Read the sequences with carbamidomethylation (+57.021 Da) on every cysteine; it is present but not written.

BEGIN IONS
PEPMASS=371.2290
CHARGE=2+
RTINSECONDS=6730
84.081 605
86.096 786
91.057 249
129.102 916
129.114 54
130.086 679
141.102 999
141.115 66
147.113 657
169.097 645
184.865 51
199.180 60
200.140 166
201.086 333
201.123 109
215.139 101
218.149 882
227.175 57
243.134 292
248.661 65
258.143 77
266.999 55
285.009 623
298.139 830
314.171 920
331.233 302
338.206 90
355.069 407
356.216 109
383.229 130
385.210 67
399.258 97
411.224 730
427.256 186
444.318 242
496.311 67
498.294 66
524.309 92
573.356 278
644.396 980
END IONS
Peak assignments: y1 147.113, y2 218.149, y3 331.233, y4 444.318, y5 573.356, y6 644.396, b2 169.097, b3 298.139, b4 411.224, b5 524.309, y1-H2O 129.102, y1-NH3 130.086, y2-H2O 200.140, y2-NH3 201.123, a2 141.102, a4 383.229, a5 496.311, LI-CO internal 199.180, AE internal 201.086, EL-CO internal 215.139, LI internal 227.175, EL internal 243.134, AEL internal 314.171, ELI-H2O internal 338.206, ELI internal 356.216, AELI internal 427.256, K-NH3 immonium 84.081, L/I immonium 86.096
Best hit: PAELIAK
Reliability: 99%
Share of listed intensity explained: 87%
Bonds covered: 6 of 6
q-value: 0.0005
Peptide ends: one end was not made by the enzyme
Residues whose order the peaks leave open: none

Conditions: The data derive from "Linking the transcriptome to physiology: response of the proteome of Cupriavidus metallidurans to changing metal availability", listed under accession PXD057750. Species: Cupriavidus metallidurans CH34. Ultrasonication, ultracentrifugation into soluble and membrane fractions, SP3 digestion with trypsin/Lys-C, C18 cleanup; 180 min nanoLC gradient, Orbitrap Exploris 480 with FAIMS, label-free. Experimental condition: medium: Tris-buffered mineral salt medium with sodium gluconate. The protein sample was treated with trypsin for digestion. For these measurements the instrument was Orbitrap Exploris 480 and fragmentation was done by HCD.